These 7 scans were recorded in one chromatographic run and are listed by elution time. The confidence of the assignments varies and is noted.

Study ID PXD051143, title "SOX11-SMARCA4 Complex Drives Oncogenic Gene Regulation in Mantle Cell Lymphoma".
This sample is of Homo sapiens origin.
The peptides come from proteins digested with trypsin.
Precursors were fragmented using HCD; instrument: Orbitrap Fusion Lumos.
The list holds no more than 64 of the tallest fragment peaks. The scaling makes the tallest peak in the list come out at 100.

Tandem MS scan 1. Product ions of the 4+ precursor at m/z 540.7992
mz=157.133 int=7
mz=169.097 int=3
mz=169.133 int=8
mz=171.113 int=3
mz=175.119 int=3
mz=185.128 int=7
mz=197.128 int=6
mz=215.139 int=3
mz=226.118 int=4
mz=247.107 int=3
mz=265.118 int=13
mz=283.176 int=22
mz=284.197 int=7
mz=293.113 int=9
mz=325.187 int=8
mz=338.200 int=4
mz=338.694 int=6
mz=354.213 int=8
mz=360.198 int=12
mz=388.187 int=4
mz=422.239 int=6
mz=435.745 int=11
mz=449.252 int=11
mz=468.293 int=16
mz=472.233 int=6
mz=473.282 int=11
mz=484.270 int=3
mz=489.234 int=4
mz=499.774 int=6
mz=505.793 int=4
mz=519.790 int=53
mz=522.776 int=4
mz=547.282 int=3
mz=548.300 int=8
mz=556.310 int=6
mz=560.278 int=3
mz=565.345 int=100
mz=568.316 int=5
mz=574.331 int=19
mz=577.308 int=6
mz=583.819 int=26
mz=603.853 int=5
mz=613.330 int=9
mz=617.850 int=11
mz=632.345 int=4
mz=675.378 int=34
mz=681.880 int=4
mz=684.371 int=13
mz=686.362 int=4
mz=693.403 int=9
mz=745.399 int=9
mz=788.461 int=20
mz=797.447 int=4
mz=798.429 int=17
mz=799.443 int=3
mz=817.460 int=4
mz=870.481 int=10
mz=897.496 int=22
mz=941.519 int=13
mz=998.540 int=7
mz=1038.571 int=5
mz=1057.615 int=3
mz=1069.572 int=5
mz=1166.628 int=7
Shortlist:
1. AGPPVPASHIAPAPVQPPM[Carbamidomethyl]IR (0.40)
2. other (0.60)
Peaks accounted for:
mz=157.133 int=7 "n/a"
mz=169.097 int=3 "n/a"
mz=169.133 int=8 "n/a"
mz=171.113 int=3 "n/a"
mz=175.119 int=3 "y1"
mz=185.128 int=7 "n/a"
mz=197.128 int=6 "n/a"
mz=215.139 int=3 "n/a"
mz=226.118 int=4 "b3"
mz=247.107 int=3 "n/a"
mz=265.118 int=13 "n/a"
mz=283.176 int=22 "n/a"
mz=284.197 int=7 "n/a"
mz=293.113 int=9 "n/a"
mz=325.187 int=8 "n/a"
mz=338.200 int=4 "n/a"
mz=338.694 int=6 "n/a"
mz=354.213 int=8 "n/a"
mz=360.198 int=12 "n/a"
mz=388.187 int=4 "n/a"
mz=422.239 int=6 "b5"
mz=435.745 int=11 "n/a"
mz=449.252 int=11 "y7(2+)"
mz=468.293 int=16 "n/a"
mz=472.233 int=6 "n/a"
mz=473.282 int=11 "n/a"
mz=484.270 int=3 "n/a"
mz=489.234 int=4 "n/a"
mz=499.774 int=6 "b11(2+)"
mz=505.793 int=4 "n/a"
mz=519.790 int=53 "n/a"
mz=522.776 int=4 "n/a"
mz=547.282 int=3 "n/a"
mz=548.300 int=8 "b12(2+)"
mz=556.310 int=6 "n/a"
mz=560.278 int=3 "n/a"
mz=565.345 int=100 "n/a"
mz=568.316 int=5 "n/a"
mz=574.331 int=19 "n/a"
mz=577.308 int=6 "n/a"
mz=583.819 int=26 "b13(2+)"
mz=603.853 int=5 "n/a"
mz=613.330 int=9 "n/a"
mz=617.850 int=11 "n/a"
mz=632.345 int=4 "b14(2+)"
mz=675.378 int=34 "n/a"
mz=681.880 int=4 "b15(2+)"
mz=684.371 int=13 "n/a"
mz=686.362 int=4 "n/a"
mz=693.403 int=9 "n/a"
mz=745.399 int=9 "n/a"
mz=788.461 int=20 "n/a"
mz=797.447 int=4 "n/a"
mz=798.429 int=17 "y6"
mz=799.443 int=3 "n/a"
mz=817.460 int=4 "n/a"
mz=870.481 int=10 "n/a"
mz=897.496 int=22 "y7"
mz=941.519 int=13 "n/a"
mz=998.540 int=7 "b11"
mz=1038.571 int=5 "n/a"
mz=1057.615 int=3 "n/a"
mz=1069.572 int=5 "n/a"
mz=1166.628 int=7 "b13"

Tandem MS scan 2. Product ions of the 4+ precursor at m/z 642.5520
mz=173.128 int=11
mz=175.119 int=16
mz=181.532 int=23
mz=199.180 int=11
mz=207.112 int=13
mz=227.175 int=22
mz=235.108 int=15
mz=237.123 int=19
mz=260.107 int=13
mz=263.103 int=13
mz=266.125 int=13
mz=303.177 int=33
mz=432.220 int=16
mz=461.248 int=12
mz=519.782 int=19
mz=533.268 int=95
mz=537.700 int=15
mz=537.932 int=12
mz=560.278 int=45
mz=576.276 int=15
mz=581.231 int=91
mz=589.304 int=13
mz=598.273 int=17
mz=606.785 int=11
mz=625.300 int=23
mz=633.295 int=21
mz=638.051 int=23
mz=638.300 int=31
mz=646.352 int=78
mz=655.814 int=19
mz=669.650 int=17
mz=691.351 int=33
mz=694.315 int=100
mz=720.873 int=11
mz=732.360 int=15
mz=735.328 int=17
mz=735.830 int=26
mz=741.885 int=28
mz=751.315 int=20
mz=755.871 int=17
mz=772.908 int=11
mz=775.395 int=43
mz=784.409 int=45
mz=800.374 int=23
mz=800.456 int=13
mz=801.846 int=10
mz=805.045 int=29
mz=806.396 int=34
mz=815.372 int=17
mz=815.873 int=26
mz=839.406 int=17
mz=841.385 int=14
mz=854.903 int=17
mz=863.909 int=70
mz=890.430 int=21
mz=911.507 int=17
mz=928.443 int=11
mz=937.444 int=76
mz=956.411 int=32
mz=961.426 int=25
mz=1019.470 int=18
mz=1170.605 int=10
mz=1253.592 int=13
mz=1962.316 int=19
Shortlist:
1. HQEGEIFDTEKEK[Carboxymethyl]YEITEQR (0.65)
2. HQEGEIFDTEK[Carboxymethyl]EKYEITEQR (0.10)
3. other (0.25)
These differ only in where the modification sits.
Peaks accounted for under the best match:
mz=173.128 int=11 "n/a"
mz=175.119 int=16 "y1"
mz=181.532 int=23 "n/a"
mz=199.180 int=11 "n/a"
mz=207.112 int=13 "n/a"
mz=227.175 int=22 "n/a"
mz=235.108 int=15 "internal-FD-CO"
mz=237.123 int=19 "n/a"
mz=260.107 int=13 "n/a"
mz=263.103 int=13 "internal-FD"
mz=266.125 int=13 "b2"
mz=303.177 int=33 "y2"
mz=432.220 int=16 "y3"
mz=461.248 int=12 "n/a"
mz=519.782 int=19 "n/a"
mz=533.268 int=95 "y4"
mz=537.700 int=15 "n/a"
mz=537.932 int=12 "y12(3+)"
mz=560.278 int=45 "n/a"
mz=576.276 int=15 "y13(3+)"
mz=581.231 int=91 "b5"
mz=589.304 int=13 "n/a"
mz=598.273 int=17 "b14(3+)"
mz=606.785 int=11 "n/a"
mz=625.300 int=23 "y14(3+)"
mz=633.295 int=21 "n/a"
mz=638.051 int=23 "prec-H2O(4+)"
mz=638.300 int=31 "prec-NH3(4+)"
mz=646.352 int=78 "y5"
mz=655.814 int=19 "n/a"
mz=669.650 int=17 "n/a"
mz=691.351 int=33 "y10(2+)"
mz=694.315 int=100 "b6"
mz=720.873 int=11 "n/a"
mz=732.360 int=15 "n/a"
mz=735.328 int=17 "n/a"
mz=735.830 int=26 "n/a"
mz=741.885 int=28 "n/a"
mz=751.315 int=20 "n/a"
mz=755.871 int=17 "y11(2+)"
mz=772.908 int=11 "n/a"
mz=775.395 int=43 "y6"
mz=784.409 int=45 "n/a"
mz=800.374 int=23 "n/a"
mz=800.456 int=13 "n/a"
mz=801.846 int=10 "n/a"
mz=805.045 int=29 "n/a"
mz=806.396 int=34 "y12(2+)"
mz=815.372 int=17 "b13(2+)"
mz=815.873 int=26 "b13(2+) 13C"
mz=839.406 int=17 "n/a"
mz=841.385 int=14 "b7"
mz=854.903 int=17 "y13-H2O(2+)"
mz=863.909 int=70 "y13(2+)"
mz=890.430 int=21 "n/a"
mz=911.507 int=17 "n/a"
mz=928.443 int=11 "y14-H2O(2+)"
mz=937.444 int=76 "y14(2+)"
mz=956.411 int=32 "b8"
mz=961.426 int=25 "b15(2+)"
mz=1019.470 int=18 "n/a"
mz=1170.605 int=10 "n/a"
mz=1253.592 int=13 "y9"
mz=1962.316 int=19 "n/a"

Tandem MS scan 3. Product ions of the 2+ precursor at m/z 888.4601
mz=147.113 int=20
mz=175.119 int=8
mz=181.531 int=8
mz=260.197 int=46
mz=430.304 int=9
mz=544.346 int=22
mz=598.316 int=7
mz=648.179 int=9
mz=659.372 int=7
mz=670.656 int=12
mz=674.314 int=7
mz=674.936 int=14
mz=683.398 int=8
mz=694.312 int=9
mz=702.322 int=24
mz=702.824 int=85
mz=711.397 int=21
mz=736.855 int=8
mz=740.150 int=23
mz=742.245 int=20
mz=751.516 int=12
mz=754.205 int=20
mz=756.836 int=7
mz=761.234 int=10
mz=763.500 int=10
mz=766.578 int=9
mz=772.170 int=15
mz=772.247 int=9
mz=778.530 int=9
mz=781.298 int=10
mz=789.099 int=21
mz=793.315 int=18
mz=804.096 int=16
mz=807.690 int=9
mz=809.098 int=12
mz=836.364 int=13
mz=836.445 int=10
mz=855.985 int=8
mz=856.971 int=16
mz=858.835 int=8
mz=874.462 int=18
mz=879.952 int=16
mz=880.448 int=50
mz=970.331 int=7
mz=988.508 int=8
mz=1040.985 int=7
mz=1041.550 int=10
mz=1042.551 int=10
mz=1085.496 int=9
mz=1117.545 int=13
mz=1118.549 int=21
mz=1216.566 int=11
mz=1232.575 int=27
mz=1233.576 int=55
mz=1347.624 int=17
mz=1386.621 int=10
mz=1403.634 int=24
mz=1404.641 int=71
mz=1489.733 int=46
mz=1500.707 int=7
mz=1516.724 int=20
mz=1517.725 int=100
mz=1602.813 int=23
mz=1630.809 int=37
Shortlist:
1. R[Methyl]GPC[Carbamidomethyl]IIYNEDNGIIK (0.85)
2. other (0.15)
Explained intensity: 24%
Bonds covered: 10 of 14
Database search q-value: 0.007
From protein: Large ribosomal subunit protein uL4 (RPL4, P36578)
Residues: 205-219
Residues whose order the peaks leave open: R1-I5
Peaks accounted for:
mz=147.113 int=20 "y1"
mz=175.119 int=8 "n/a"
mz=181.531 int=8 "n/a"
mz=260.197 int=46 "y2"
mz=430.304 int=9 "y4"
mz=544.346 int=22 "y5"
mz=598.316 int=7 "b5"
mz=648.179 int=9 "n/a"
mz=659.372 int=7 "y6"
mz=670.656 int=12 "n/a"
mz=674.314 int=7 "n/a"
mz=674.936 int=14 "n/a"
mz=683.398 int=8 "a6"
mz=694.312 int=9 "n/a"
mz=702.322 int=24 "b12(2+)"
mz=702.824 int=85 "n/a"
mz=711.397 int=21 "b6"
mz=736.855 int=8 "n/a"
mz=740.150 int=23 "n/a"
mz=742.245 int=20 "n/a"
mz=751.516 int=12 "n/a"
mz=754.205 int=20 "n/a"
mz=756.836 int=7 "n/a"
mz=761.234 int=10 "n/a"
mz=763.500 int=10 "n/a"
mz=766.578 int=9 "n/a"
mz=772.170 int=15 "n/a"
mz=772.247 int=9 "n/a"
mz=778.530 int=9 "n/a"
mz=781.298 int=10 "n/a"
mz=789.099 int=21 "n/a"
mz=793.315 int=18 "n/a"
mz=804.096 int=16 "n/a"
mz=807.690 int=9 "n/a"
mz=809.098 int=12 "n/a"
mz=836.364 int=13 "n/a"
mz=836.445 int=10 "n/a"
mz=855.985 int=8 "n/a"
mz=856.971 int=16 "n/a"
mz=858.835 int=8 "n/a"
mz=874.462 int=18 "b7"
mz=879.952 int=16 "prec-NH3(2+)"
mz=880.448 int=50 "n/a"
mz=970.331 int=7 "n/a"
mz=988.508 int=8 "b8"
mz=1040.985 int=7 "n/a"
mz=1041.550 int=10 "n/a"
mz=1042.551 int=10 "n/a"
mz=1085.496 int=9 "n/a"
mz=1117.545 int=13 "b9"
mz=1118.549 int=21 "n/a"
mz=1216.566 int=11 "n/a"
mz=1232.575 int=27 "b10"
mz=1233.576 int=55 "n/a"
mz=1347.624 int=17 "n/a"
mz=1386.621 int=10 "b12-NH3"
mz=1403.634 int=24 "b12"
mz=1404.641 int=71 "n/a"
mz=1489.733 int=46 "n/a"
mz=1500.707 int=7 "n/a"
mz=1516.724 int=20 "b13"
mz=1517.725 int=100 "n/a"
mz=1602.813 int=23 "n/a"
mz=1630.809 int=37 "n/a"

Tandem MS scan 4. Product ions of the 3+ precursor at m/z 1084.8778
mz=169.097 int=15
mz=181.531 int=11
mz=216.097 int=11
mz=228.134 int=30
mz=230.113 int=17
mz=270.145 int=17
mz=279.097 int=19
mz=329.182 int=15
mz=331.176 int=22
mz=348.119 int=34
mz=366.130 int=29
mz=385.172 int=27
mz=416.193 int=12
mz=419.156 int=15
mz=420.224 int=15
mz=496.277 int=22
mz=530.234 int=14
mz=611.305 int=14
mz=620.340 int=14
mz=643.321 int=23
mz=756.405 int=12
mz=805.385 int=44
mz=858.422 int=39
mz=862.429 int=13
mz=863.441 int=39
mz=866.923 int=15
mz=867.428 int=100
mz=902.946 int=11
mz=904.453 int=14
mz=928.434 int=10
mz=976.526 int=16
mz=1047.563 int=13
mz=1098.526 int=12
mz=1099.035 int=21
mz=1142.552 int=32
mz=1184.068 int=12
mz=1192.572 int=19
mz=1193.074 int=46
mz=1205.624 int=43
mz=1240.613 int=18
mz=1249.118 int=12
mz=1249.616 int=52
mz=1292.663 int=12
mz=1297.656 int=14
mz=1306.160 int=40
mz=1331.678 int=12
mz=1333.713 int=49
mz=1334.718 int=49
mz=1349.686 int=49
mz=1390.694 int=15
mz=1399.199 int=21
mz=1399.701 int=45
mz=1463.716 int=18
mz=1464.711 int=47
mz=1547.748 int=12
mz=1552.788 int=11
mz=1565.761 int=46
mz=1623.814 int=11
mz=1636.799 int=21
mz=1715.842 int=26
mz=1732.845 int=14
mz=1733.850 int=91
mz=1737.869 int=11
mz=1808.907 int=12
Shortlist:
1. INTQWLLTSGTTEANAW[Dioxidation]KSTLVGHDTFTK (0.30)
2. other (0.70)
Peaks accounted for:
mz=169.097 int=15 "n/a"
mz=181.531 int=11 "n/a"
mz=216.097 int=11 "n/a"
mz=228.134 int=30 "b2"
mz=230.113 int=17 "n/a"
mz=270.145 int=17 "n/a"
mz=279.097 int=19 "n/a"
mz=329.182 int=15 "b3"
mz=331.176 int=22 "n/a"
mz=348.119 int=34 "n/a"
mz=366.130 int=29 "n/a"
mz=385.172 int=27 "n/a"
mz=416.193 int=12 "internal-TQW"
mz=419.156 int=15 "n/a"
mz=420.224 int=15 "n/a"
mz=496.277 int=22 "y4"
mz=530.234 int=14 "internal-NTQW"
mz=611.305 int=14 "y5"
mz=620.340 int=14 "n/a"
mz=643.321 int=23 "b5"
mz=756.405 int=12 "b6"
mz=805.385 int=44 "y7"
mz=858.422 int=39 "n/a"
mz=862.429 int=13 "n/a"
mz=863.441 int=39 "n/a"
mz=866.923 int=15 "n/a"
mz=867.428 int=100 "n/a"
mz=902.946 int=11 "n/a"
mz=904.453 int=14 "y8"
mz=928.434 int=10 "n/a"
mz=976.526 int=16 "n/a"
mz=1047.563 int=13 "n/a"
mz=1098.526 int=12 "y20(2+)"
mz=1099.035 int=21 "y20(2+) 13C"
mz=1142.552 int=32 "n/a"
mz=1184.068 int=12 "y22-NH3(2+)"
mz=1192.572 int=19 "y22(2+)"
mz=1193.074 int=46 "y22(2+) 13C"
mz=1205.624 int=43 "y11"
mz=1240.613 int=18 "y23-NH3(2+)"
mz=1249.118 int=12 "y23(2+)"
mz=1249.616 int=52 "n/a"
mz=1292.663 int=12 "n/a"
mz=1297.656 int=14 "n/a"
mz=1306.160 int=40 "n/a"
mz=1331.678 int=12 "n/a"
mz=1333.713 int=49 "y12"
mz=1334.718 int=49 "y12 13C"
mz=1349.686 int=49 "n/a"
mz=1390.694 int=15 "n/a"
mz=1399.199 int=21 "n/a"
mz=1399.701 int=45 "n/a"
mz=1463.716 int=18 "n/a"
mz=1464.711 int=47 "n/a"
mz=1547.748 int=12 "n/a"
mz=1552.788 int=11 "n/a"
mz=1565.761 int=46 "n/a"
mz=1623.814 int=11 "n/a"
mz=1636.799 int=21 "n/a"
mz=1715.842 int=26 "n/a"
mz=1732.845 int=14 "n/a"
mz=1733.850 int=91 "n/a"
mz=1737.869 int=11 "n/a"
mz=1808.907 int=12 "n/a"

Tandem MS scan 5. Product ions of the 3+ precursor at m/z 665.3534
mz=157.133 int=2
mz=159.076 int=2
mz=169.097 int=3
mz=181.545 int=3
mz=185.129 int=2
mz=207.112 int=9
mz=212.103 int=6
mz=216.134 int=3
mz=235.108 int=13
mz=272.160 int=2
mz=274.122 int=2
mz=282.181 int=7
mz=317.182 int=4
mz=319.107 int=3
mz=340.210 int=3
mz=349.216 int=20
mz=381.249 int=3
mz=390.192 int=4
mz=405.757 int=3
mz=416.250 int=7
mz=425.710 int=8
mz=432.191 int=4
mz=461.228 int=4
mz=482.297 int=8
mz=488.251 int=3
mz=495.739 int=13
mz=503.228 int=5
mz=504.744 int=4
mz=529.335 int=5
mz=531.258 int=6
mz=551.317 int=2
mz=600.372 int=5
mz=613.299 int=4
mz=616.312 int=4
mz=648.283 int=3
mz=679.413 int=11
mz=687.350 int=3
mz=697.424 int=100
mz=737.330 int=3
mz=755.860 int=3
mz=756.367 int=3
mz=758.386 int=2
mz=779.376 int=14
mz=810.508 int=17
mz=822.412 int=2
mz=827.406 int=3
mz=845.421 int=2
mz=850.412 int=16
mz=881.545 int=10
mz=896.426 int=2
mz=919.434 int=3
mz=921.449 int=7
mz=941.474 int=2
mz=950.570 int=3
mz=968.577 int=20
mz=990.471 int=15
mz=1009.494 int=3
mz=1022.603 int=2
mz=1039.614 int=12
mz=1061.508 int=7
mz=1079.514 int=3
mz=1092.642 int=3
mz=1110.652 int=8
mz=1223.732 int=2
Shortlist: not identified

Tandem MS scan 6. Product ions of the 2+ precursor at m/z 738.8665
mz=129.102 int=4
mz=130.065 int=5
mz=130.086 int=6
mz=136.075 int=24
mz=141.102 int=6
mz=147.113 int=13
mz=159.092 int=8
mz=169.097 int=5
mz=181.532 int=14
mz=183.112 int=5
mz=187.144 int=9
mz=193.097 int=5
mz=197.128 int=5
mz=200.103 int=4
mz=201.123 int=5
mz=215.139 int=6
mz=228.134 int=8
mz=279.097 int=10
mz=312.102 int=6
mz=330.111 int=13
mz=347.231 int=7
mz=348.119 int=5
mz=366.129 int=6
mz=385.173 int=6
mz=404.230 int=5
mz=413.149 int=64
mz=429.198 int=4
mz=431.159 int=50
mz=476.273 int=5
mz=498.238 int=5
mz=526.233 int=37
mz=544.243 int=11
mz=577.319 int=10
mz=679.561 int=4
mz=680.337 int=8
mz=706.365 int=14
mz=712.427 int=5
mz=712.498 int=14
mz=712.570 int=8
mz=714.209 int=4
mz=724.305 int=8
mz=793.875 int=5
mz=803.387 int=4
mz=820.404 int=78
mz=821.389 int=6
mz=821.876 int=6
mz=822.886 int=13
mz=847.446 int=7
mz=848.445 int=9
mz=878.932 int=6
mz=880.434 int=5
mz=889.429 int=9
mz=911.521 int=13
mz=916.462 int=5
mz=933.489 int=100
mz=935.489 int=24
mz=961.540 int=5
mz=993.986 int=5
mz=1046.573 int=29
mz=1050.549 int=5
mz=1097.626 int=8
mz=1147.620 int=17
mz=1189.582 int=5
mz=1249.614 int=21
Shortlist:
1. C[Pyro-carbamidomethyl]SVTLLNETESLK (0.70)
2. other (0.30)
Peaks accounted for:
mz=129.102 int=4 "y1-H2O"
mz=130.065 int=5 "n/a"
mz=130.086 int=6 "y1-NH3"
mz=136.075 int=24 "n/a"
mz=141.102 int=6 "n/a"
mz=147.113 int=13 "y1"
mz=159.092 int=8 "n/a"
mz=169.097 int=5 "n/a"
mz=181.532 int=14 "n/a"
mz=183.112 int=5 "internal-VT-H2O"
mz=187.144 int=9 "internal-TL-CO"
mz=193.097 int=5 "n/a"
mz=197.128 int=5 "internal-TL-H2O"
mz=200.103 int=4 "n/a"
mz=201.123 int=5 "internal-VT"
mz=215.139 int=6 "internal-TL"
mz=228.134 int=8 "internal-LN"
mz=279.097 int=10 "n/a"
mz=312.102 int=6 "b3-H2O"
mz=330.111 int=13 "b3"
mz=347.231 int=7 "y3"
mz=348.119 int=5 "n/a"
mz=366.129 int=6 "n/a"
mz=385.173 int=6 "n/a"
mz=404.230 int=5 "n/a"
mz=413.149 int=64 "b4-H2O"
mz=429.198 int=4 "n/a"
mz=431.159 int=50 "b4"
mz=476.273 int=5 "y4"
mz=498.238 int=5 "n/a"
mz=526.233 int=37 "b5-H2O"
mz=544.243 int=11 "b5"
mz=577.319 int=10 "y5"
mz=679.561 int=4 "n/a"
mz=680.337 int=8 "n/a"
mz=706.365 int=14 "y6"
mz=712.427 int=5 "n/a"
mz=712.498 int=14 "n/a"
mz=712.570 int=8 "n/a"
mz=714.209 int=4 "n/a"
mz=724.305 int=8 "n/a"
mz=793.875 int=5 "n/a"
mz=803.387 int=4 "n/a"
mz=820.404 int=78 "y7"
mz=821.389 int=6 "n/a"
mz=821.876 int=6 "n/a"
mz=822.886 int=13 "n/a"
mz=847.446 int=7 "n/a"
mz=848.445 int=9 "n/a"
mz=878.932 int=6 "n/a"
mz=880.434 int=5 "n/a"
mz=889.429 int=9 "n/a"
mz=911.521 int=13 "n/a"
mz=916.462 int=5 "y8-NH3"
mz=933.489 int=100 "y8"
mz=935.489 int=24 "n/a"
mz=961.540 int=5 "n/a"
mz=993.986 int=5 "n/a"
mz=1046.573 int=29 "y9"
mz=1050.549 int=5 "n/a"
mz=1097.626 int=8 "n/a"
mz=1147.620 int=17 "y10"
mz=1189.582 int=5 "n/a"
mz=1249.614 int=21 "n/a"

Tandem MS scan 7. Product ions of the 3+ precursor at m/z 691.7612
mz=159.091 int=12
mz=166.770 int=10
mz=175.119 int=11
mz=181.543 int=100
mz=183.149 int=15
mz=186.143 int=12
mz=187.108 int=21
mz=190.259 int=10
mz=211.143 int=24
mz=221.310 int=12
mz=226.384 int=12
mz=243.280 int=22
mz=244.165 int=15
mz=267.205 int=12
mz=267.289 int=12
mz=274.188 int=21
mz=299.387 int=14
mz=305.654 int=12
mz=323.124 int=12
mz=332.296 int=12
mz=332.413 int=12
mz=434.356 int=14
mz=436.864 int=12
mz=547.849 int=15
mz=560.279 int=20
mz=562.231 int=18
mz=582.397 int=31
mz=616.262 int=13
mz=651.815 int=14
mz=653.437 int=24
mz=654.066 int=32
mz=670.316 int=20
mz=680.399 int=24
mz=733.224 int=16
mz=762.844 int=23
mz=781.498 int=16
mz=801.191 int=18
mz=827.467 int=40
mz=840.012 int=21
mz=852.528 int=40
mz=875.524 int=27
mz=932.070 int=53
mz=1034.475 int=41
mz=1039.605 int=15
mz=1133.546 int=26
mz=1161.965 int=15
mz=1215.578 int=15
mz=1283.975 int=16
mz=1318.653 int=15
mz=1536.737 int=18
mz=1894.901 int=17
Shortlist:
1. LPLATIVK[Carboxymethyl]DLVAQAPLKPK (0.35)
2. other (0.65)
Peaks accounted for:
mz=159.091 int=12 "n/a"
mz=166.770 int=10 "n/a"
mz=175.119 int=11 "n/a"
mz=181.543 int=100 "n/a"
mz=183.149 int=15 "a2"
mz=186.143 int=12 "n/a"
mz=187.108 int=21 "n/a"
mz=190.259 int=10 "n/a"
mz=211.143 int=24 "b2"
mz=221.310 int=12 "n/a"
mz=226.384 int=12 "n/a"
mz=243.280 int=22 "n/a"
mz=244.165 int=15 "y2"
mz=267.205 int=12 "n/a"
mz=267.289 int=12 "n/a"
mz=274.188 int=21 "n/a"
mz=299.387 int=14 "n/a"
mz=305.654 int=12 "n/a"
mz=323.124 int=12 "n/a"
mz=332.296 int=12 "n/a"
mz=332.413 int=12 "n/a"
mz=434.356 int=14 "n/a"
mz=436.864 int=12 "n/a"
mz=547.849 int=15 "n/a"
mz=560.279 int=20 "n/a"
mz=562.231 int=18 "n/a"
mz=582.397 int=31 "y5"
mz=616.262 int=13 "n/a"
mz=651.815 int=14 "n/a"
mz=653.437 int=24 "y6"
mz=654.066 int=32 "y18(3+)"
mz=670.316 int=20 "n/a"
mz=680.399 int=24 "n/a"
mz=733.224 int=16 "n/a"
mz=762.844 int=23 "n/a"
mz=781.498 int=16 "y7"
mz=801.191 int=18 "n/a"
mz=827.467 int=40 "n/a"
mz=840.012 int=21 "y15(2+)"
mz=852.528 int=40 "y8"
mz=875.524 int=27 "y16(2+)"
mz=932.070 int=53 "y17(2+)"
mz=1034.475 int=41 "n/a"
mz=1039.605 int=15 "n/a"
mz=1133.546 int=26 "n/a"
mz=1161.965 int=15 "n/a"
mz=1215.578 int=15 "n/a"
mz=1283.975 int=16 "n/a"
mz=1318.653 int=15 "n/a"
mz=1536.737 int=18 "n/a"
mz=1894.901 int=17 "n/a"